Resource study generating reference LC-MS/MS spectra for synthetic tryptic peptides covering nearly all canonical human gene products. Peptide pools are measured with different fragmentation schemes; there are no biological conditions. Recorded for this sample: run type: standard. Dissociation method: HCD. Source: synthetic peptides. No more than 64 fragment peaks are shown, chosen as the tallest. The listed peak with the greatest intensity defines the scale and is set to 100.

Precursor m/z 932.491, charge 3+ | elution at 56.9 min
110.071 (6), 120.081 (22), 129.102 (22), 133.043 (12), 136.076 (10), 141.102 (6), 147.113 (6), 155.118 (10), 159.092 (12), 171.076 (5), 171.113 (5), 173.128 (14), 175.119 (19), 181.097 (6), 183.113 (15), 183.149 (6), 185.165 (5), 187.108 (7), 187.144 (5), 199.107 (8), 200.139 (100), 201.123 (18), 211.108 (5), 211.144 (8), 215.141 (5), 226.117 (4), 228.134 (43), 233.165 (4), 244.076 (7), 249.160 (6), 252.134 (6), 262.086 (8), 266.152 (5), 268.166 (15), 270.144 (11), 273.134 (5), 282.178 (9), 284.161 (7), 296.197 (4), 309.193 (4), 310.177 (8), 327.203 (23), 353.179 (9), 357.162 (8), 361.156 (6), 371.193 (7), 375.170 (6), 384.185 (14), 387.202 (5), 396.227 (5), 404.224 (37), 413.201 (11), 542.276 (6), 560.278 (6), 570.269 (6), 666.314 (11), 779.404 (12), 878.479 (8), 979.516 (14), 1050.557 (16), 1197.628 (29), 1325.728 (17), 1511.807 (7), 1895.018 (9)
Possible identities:
- NLVSLC[Carbamidomethyl]TLPTANWKFATVIFDQTR, probability 99%
Formula: C127H199N33O36S
Calculated mass: 2794.4476 Da
Explained intensity: 75%
Measured neutral mass: 2794.451 Da
Ion assignments: 200.139: a2; 228.134: b2; 404.224: y3; 1197.628: y10; 327.203: b3; 120.081: imm(F); 175.119: y1; 201.123: SL internal; 1325.728: y11; 1050.557: y9; 183.113: SL-18 internal; 173.128: SL-28 internal; 384.185: PTAN internal; 979.516: y8; 159.092: imm(W); 779.404: y6; 133.043: imm(C(cam)); 270.144: PTA internal; 666.314: y5; 310.177: b3-17; 262.086: C[Carbamidomethyl]T internal; 199.107: PT internal; 211.144: LP internal; 878.479: y7; 187.108: VS internal; 1511.807: y12; 244.076: C[Carbamidomethyl]T-18 internal; 361.156: SLC[Carbamidomethyl] internal; 252.134: PTA-18 internal; 183.149: LP-28 internal; 181.097: PT-18 internal; 570.269: PTANW internal; 375.170: LC[Carbamidomethyl]T internal; 171.113: PT-28 internal; 215.141: TL internal; 187.144: TL-28 internal; 387.202: y3-17; 396.227: b4-18; 211.108: b2-17; 309.193: b3-18